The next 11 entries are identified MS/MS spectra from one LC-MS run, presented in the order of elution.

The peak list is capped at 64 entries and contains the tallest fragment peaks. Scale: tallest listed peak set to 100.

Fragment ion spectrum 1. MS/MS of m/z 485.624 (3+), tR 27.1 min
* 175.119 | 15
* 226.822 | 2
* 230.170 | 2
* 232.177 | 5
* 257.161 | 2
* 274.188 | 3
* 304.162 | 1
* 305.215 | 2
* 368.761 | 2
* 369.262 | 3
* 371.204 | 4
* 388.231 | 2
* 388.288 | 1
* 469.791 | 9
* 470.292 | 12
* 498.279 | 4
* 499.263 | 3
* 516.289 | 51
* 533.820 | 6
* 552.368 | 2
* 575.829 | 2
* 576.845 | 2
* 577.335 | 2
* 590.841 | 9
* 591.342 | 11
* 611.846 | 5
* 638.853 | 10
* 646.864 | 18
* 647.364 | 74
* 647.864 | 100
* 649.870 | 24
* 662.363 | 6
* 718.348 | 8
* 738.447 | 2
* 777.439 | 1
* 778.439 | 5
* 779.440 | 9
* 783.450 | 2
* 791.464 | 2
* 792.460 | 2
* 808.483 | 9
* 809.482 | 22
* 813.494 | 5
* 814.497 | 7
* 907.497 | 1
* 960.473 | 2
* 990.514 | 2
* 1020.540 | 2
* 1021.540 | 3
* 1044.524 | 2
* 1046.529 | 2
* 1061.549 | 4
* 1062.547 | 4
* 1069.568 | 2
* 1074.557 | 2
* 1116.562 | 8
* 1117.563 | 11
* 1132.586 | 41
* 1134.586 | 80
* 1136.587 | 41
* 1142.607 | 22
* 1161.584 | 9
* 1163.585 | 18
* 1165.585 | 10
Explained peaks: 175.119 = y1 | 274.188 = y2 | 388.231 = y3 | 516.289 = y4 | 718.348 = y6 | 369.262 = b1(2+) | 470.292 = b3(2+) | 591.342 = b5(2+) | 257.161 = y2-NH3 | 371.204 = y3-NH3 | 498.279 = y4-H2O | 499.263 = y4-NH3 | 305.215 = tag ion
Matches: {"[TMTpro]-K[TMTpro]SDQNVR": "99%"}
Modifications: a TMTpro tag on the N-terminus and a TMTpro tag on K1
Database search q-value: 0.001
Precursor neutral mass: 1453.850 Da
Residues the ladder does not order: S2-D3

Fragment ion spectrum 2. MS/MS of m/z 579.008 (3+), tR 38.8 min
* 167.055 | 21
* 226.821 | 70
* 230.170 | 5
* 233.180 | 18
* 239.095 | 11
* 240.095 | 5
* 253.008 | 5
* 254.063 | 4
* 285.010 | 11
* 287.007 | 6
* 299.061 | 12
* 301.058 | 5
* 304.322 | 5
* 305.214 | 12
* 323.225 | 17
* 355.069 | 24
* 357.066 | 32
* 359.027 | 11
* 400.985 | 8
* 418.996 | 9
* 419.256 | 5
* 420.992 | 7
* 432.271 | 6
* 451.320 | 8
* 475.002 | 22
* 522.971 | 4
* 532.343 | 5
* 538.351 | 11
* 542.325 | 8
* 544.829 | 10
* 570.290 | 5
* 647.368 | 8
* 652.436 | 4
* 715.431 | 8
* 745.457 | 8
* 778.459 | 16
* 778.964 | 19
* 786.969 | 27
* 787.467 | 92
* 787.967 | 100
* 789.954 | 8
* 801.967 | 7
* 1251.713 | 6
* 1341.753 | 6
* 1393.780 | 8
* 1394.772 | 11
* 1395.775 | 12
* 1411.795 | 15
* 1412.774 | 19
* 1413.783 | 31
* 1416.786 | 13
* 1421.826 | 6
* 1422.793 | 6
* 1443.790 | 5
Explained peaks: 451.320 = y1 | 544.829 = y7(2+) | 419.256 = b1 | 532.343 = b2 | 647.368 = b3 | 305.214 = tag ion
Matches: {"[TMTpro]-NLDQAQPGRK[TMTpro]": "90%"}
Modifications: a TMTpro tag on the N-terminus and a TMTpro tag on K10
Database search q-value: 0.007
Precursor neutral mass: 1734.002 Da
Residues the ladder does not order: Q4-R9

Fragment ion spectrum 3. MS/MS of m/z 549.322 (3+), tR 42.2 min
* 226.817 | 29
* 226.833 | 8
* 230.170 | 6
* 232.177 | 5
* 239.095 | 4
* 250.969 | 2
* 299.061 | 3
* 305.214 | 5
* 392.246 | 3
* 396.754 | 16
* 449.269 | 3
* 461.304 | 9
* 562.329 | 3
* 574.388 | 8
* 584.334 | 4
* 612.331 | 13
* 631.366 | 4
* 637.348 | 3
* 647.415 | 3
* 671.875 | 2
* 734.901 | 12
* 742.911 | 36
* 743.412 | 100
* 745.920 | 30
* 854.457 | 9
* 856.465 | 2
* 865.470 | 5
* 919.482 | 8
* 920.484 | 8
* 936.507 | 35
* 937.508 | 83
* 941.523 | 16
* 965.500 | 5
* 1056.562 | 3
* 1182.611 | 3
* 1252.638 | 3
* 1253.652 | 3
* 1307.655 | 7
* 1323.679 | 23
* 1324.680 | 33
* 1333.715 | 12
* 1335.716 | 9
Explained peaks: 396.754 = y4(2+) | 392.246 = b1 | 449.269 = b2 | 612.331 = b3 | 854.457 = b5 | 647.415 = y3-NH3 | 584.334 = a3 | 305.214 = tag ion
Matches: {"[TMTpro]-SGYLEQGK[TMTpro]R": "90%"}
Modifications: a TMTpro tag on the N-terminus and a TMTpro tag on K8
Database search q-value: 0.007
Precursor neutral mass: 1644.944 Da
Residues the ladder does not order: L4-E5, Q6-R9

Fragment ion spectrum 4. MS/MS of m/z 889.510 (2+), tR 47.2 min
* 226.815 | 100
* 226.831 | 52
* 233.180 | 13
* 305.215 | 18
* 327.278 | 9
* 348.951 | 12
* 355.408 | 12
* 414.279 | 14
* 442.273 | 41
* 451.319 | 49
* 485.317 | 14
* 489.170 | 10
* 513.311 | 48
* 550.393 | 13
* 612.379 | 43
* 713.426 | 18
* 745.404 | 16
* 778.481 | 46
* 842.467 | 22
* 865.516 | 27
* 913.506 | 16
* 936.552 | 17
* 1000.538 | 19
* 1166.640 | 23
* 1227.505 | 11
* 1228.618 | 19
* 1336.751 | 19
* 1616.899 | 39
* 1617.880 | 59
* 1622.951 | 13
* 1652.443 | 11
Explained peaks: 451.319 = y1 | 550.393 = y2 | 778.481 = y4 | 865.516 = y5 | 936.552 = y6 | 1166.640 = y8 | 1336.751 = y10 | 442.273 = b1 | 513.311 = b2 | 612.379 = b3 | 713.426 = b4 | 842.467 = b5 | 913.506 = b6 | 1000.538 = b7 | 1228.618 = b9 | 414.279 = a1 | 485.317 = a2 | 305.215 = tag ion
Matches: {"[TMTpro]-HAVTEASPMVK[TMTpro]": "99%"}
Modifications: a TMTpro tag on the N-terminus and a TMTpro tag on K11
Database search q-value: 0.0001
Precursor neutral mass: 1777.005 Da
Residues the ladder does not order: P8-M9

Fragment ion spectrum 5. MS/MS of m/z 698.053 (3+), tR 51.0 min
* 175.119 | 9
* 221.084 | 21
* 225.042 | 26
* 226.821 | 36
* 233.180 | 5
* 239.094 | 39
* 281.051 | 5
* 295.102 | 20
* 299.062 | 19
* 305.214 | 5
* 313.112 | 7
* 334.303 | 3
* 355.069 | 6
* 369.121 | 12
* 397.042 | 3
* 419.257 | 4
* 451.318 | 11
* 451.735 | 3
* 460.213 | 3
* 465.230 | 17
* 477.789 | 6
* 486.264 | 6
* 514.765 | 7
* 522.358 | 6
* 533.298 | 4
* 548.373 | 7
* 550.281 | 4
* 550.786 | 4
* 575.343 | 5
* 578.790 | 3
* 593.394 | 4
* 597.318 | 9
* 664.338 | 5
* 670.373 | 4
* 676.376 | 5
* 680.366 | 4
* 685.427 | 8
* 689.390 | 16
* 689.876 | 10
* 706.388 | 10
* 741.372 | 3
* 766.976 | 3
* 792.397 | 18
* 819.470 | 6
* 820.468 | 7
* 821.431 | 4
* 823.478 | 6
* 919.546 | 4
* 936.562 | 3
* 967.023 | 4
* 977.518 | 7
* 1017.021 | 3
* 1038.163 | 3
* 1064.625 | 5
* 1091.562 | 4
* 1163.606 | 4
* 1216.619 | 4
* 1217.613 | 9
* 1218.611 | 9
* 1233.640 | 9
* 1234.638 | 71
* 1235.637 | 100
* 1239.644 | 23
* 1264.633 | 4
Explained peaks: 451.318 = y1 | 522.358 = y2 | 593.394 = y3 | 823.478 = y5 | 936.562 = y6 | 1064.625 = y8 | 419.257 = b1 | 533.298 = b2 | 664.338 = b3 | 792.397 = b4 | 465.230 = b5(2+) | 514.765 = b6(2+) | 550.281 = b7(2+) | 578.790 = b8(2+) | 821.431 = b13(2+) | 919.546 = y6-NH3 | 706.388 = y11-NH3(2+) | 741.372 = b11-H2O(2+) | 305.214 = tag ion | 550.786 = b7(2+) M+1
Matches: {"[TMTpro]-NNMQHVAGITEAAK[TMTpro]": "99%"}
Modifications: a TMTpro tag on the N-terminus and a TMTpro tag on K14
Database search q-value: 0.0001
Precursor neutral mass: 2091.137 Da
Residues the ladder does not order: T10-E11

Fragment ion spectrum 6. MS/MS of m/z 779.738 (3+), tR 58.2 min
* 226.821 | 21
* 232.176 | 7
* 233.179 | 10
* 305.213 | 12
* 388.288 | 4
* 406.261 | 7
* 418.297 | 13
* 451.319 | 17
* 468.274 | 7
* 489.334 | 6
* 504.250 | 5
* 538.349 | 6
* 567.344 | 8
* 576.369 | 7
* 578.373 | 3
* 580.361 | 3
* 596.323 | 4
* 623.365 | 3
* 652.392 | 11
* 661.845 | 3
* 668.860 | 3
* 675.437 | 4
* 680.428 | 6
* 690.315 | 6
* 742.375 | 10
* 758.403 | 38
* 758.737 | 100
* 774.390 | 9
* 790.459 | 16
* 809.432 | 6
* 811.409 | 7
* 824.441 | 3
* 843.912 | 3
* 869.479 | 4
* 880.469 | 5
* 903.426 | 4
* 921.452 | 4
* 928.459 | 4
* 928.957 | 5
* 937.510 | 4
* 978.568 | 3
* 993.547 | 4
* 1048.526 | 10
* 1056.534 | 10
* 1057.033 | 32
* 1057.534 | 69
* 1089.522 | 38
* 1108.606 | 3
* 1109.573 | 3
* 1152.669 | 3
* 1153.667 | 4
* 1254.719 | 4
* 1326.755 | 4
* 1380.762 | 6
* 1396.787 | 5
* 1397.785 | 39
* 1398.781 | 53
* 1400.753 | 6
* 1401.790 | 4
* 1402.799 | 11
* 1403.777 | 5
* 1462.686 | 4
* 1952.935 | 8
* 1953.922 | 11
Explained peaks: 451.319 = y1 | 538.349 = y2 | 652.392 = y3 | 418.297 = b1 | 489.334 = b2 | 576.369 = b3 | 675.437 = b4 | 790.459 = b5 | 668.860 = b9(2+) | 758.403 = precursor-CH4SO(3+) | 305.213 = tag ion | 758.737 = precursor-CH4SO(3+) M+1
Matches: {"[TMTpro]-LASVDQFRDSM[Oxidation]DNSK[TMTpro]": "90%"}
Modifications: a TMTpro tag on the N-terminus, oxidation on M11 and a TMTpro tag on K15
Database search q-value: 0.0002
Precursor neutral mass: 2336.192 Da
Residues the ladder does not order: Q6-D9, S10-D12

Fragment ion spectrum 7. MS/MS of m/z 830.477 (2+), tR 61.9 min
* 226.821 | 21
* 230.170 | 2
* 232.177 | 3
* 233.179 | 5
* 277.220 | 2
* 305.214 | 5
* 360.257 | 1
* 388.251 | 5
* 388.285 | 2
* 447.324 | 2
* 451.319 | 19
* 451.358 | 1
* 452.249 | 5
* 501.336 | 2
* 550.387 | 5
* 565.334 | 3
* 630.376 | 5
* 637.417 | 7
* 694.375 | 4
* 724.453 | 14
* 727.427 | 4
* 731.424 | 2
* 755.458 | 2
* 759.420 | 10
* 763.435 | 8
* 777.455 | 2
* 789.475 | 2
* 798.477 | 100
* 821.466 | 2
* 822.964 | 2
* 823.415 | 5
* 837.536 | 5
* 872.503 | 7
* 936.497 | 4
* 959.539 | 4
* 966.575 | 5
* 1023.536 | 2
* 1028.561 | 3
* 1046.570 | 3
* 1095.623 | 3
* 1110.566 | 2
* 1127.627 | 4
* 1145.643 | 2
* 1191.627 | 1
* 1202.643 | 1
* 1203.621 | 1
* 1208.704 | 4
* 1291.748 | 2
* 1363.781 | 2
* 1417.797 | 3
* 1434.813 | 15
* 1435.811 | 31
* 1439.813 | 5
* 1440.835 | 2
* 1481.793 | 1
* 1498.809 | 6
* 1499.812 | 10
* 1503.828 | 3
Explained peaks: 451.319 = y1 | 550.387 = y2 | 637.417 = y3 | 724.453 = y4 | 837.536 = y5 | 966.575 = y6 | 1095.623 = y7 | 1208.704 = y8 | 452.249 = b1 | 565.334 = b2 | 694.375 = b3 | 823.415 = b4 | 936.497 = b5 | 1023.536 = b6 | 1110.566 = b7 | 501.336 = b2-CH4SO | 630.376 = b3-CH4SO | 759.420 = b4-CH4SO | 872.503 = b5-CH4SO | 959.539 = b6-CH4SO | 1046.570 = b7-CH4SO | 1191.627 = b8-H2O | 798.477 = precursor-CH4SO(2+) | 821.466 = precursor-H2O(2+) | 305.214 = tag ion
Matches: {"[TMTpro]-M[Oxidation]LEEISSVK[TMTpro]": "99%"}
Modifications: a TMTpro tag on the N-terminus, oxidation on M1 and a TMTpro tag on K9
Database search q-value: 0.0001
Precursor neutral mass: 1658.939 Da
Residues the ladder does not order: none

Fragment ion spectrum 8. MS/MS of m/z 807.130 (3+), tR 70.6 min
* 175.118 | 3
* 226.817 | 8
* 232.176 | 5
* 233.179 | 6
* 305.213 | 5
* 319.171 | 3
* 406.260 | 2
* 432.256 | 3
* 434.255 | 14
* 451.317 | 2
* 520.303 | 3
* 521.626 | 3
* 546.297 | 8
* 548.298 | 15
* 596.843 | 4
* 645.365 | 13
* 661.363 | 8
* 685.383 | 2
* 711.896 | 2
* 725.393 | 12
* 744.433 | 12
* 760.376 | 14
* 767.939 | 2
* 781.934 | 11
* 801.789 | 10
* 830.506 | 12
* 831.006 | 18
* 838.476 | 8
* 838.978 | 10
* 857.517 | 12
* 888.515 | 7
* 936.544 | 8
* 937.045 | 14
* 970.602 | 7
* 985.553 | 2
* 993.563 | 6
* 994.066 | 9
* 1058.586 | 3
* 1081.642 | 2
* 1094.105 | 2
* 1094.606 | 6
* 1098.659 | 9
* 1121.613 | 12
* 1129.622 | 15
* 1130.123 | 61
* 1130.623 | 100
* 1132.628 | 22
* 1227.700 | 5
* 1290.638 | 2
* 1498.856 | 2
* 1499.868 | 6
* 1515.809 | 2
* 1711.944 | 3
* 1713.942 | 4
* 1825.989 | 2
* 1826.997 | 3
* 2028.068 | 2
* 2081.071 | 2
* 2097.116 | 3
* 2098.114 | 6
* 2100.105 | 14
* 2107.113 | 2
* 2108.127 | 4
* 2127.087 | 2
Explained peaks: 175.118 = y1 | 319.171 = y3 | 432.256 = y4 | 546.297 = y5 | 744.433 = y7 | 857.517 = y8 | 970.602 = y9 | 1098.659 = y10 | 1227.700 = y11 | 830.506 = y12(2+) | 936.544 = y14(2+) | 993.563 = y15(2+) | 434.255 = b1 | 548.298 = b2 | 760.376 = b4 | 596.843 = b5(2+) | 661.363 = b6(2+) | 725.393 = b7(2+) | 781.934 = b8(2+) | 838.476 = b9(2+) | 1081.642 = y10-NH3 | 985.553 = b12-H2O(2+) | 406.260 = a1 | 520.303 = a2 | 305.213 = tag ion | 831.006 = y12(2+) M+1 | 838.978 = b9(2+) M+1 | 937.045 = y14(2+) M+1 | 994.066 = y15(2+) M+1
Matches: {"[TMTpro]-ENPDK[TMTpro]EQLLVVNLSGR": "99%"}
Modifications: a TMTpro tag on the N-terminus and a TMTpro tag on K5
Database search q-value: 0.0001
Precursor neutral mass: 2418.368 Da
Residues the ladder does not order: P3-D4, S14-G15

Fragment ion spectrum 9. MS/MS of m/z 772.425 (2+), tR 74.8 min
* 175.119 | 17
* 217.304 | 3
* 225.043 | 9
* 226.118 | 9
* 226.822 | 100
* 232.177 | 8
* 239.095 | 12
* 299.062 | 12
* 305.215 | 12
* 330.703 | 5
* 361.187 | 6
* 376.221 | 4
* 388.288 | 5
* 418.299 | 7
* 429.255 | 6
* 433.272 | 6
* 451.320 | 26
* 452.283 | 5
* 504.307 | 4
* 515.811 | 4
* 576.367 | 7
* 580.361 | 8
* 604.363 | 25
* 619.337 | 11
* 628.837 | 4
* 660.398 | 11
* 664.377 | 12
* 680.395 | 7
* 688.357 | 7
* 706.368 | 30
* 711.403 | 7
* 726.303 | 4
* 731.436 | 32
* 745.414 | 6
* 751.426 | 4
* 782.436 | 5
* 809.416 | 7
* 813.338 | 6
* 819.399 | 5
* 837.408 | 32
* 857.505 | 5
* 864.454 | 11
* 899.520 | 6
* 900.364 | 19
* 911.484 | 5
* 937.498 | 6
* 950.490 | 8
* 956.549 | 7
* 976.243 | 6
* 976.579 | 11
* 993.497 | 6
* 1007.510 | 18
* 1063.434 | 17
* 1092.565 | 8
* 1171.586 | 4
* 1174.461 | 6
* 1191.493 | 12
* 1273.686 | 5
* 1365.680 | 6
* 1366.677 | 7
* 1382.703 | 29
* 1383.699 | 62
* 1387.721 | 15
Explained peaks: 175.119 = y1 | 664.377 = y6 | 864.454 = y8 | 993.497 = y9 | 1092.565 = y10 | 452.283 = b1 | 680.395 = b3 | 751.426 = b4 | 937.498 = b6 | 1171.586 = b8 | 305.215 = tag ion
Matches: {"[TMTpro]-FVEAEGFSVVR": "90%"}
Modifications: a TMTpro tag on the N-terminus
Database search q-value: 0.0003
Precursor neutral mass: 1542.835 Da
Residues the ladder does not order: F7-S8
Probable second peptide in the scan: [TMTpro]-LNQAPAGYATIEAMEK[TMTpro], charge 3, m/z 772.42; its peaks: 451.320 = y1 | 580.361 = y2 | 660.398 = b3 | 711.403 = y3 | 731.436 = b4 | 782.436 = y4 | 899.520 = b6 | 911.484 = y5 | 956.549 = b7

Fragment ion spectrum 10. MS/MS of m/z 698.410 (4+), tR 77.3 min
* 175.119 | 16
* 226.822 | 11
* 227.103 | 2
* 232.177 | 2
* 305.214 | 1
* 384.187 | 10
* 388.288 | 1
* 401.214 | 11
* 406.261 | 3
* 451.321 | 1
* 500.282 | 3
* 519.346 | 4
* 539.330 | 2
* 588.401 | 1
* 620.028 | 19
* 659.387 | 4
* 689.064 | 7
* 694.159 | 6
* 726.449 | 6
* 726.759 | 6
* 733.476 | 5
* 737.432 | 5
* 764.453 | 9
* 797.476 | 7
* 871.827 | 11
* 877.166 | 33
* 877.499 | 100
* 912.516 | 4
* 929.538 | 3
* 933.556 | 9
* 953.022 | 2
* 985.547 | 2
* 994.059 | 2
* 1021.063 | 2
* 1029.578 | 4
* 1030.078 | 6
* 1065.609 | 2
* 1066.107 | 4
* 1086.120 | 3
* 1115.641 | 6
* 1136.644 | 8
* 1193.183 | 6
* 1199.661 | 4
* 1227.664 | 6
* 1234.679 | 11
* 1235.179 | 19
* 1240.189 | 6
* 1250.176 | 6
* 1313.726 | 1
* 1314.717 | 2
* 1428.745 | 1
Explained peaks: 175.119 = y1 | 401.214 = y3 | 500.282 = y4 | 726.449 = y6 | 912.516 = y8 | 737.432 = y10(2+) | 929.538 = y13(2+) | 620.028 = y13(3+) | 994.059 = y14(2+) | 1029.578 = y15(2+) | 1086.120 = y16(2+) | 1136.644 = y17(2+) | 1193.183 = y18(2+) | 406.261 = b1 | 519.346 = b2 | 733.476 = b4 | 933.556 = b6 | 659.387 = b9(2+) | 689.064 = b13(3+) | 726.759 = b14(3+) | 764.453 = b15(3+) | 797.476 = b16(3+) | 384.187 = y3-NH3 | 985.547 = y14-NH3(2+) | 1021.063 = y15-NH3(2+) | 694.159 = precursor-NH3(4+) | 227.103 = internal-PE | 305.214 = tag ion | 1030.078 = y15(2+) M+1
Matches: {"[TMTpro]-TITIAELRDEK[TMTpro]GELLVPER": "99%"}
Modifications: a TMTpro tag on the N-terminus and a TMTpro tag on K11
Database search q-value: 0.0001
Precursor neutral mass: 2789.611 Da
Residues the ladder does not order: L7-D9, E10-K11, G12-E13, P17-E18

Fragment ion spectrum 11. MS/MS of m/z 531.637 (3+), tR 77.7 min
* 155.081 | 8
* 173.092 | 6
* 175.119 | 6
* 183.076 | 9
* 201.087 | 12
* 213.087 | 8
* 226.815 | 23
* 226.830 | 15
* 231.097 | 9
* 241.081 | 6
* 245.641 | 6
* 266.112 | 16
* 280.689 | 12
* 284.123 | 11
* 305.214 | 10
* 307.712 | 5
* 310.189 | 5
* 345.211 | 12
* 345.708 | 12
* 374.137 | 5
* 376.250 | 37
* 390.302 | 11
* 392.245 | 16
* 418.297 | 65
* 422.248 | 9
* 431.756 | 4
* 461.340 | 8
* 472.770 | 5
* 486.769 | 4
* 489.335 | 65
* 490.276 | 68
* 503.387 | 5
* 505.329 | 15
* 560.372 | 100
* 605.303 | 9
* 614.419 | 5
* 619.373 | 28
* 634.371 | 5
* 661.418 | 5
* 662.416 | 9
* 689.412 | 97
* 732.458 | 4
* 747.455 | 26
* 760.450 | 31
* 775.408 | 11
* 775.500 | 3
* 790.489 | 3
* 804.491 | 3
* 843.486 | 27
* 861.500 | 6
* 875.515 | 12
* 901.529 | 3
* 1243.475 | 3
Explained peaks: 175.119 = y1 | 490.276 = y4 | 245.641 = y4(2+) | 605.303 = y5 | 775.408 = y7 | 418.297 = b1 | 747.455 = b4 | 875.515 = b6 | 614.419 = b3-H2O | 390.302 = a1 | 503.387 = a2 | 284.123 = internal-DPA | 305.214 = tag ion
Matches: {"[TMTpro]-LITDAGIDPAFR": "99%"}
Modifications: a TMTpro tag on the N-terminus
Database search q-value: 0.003
Precursor neutral mass: 1591.889 Da
Residues the ladder does not order: I2-D4, P9-F11

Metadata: Proteins were cut into peptides with trypsin. Instrument for these spectra: Orbitrap Fusion Lumos.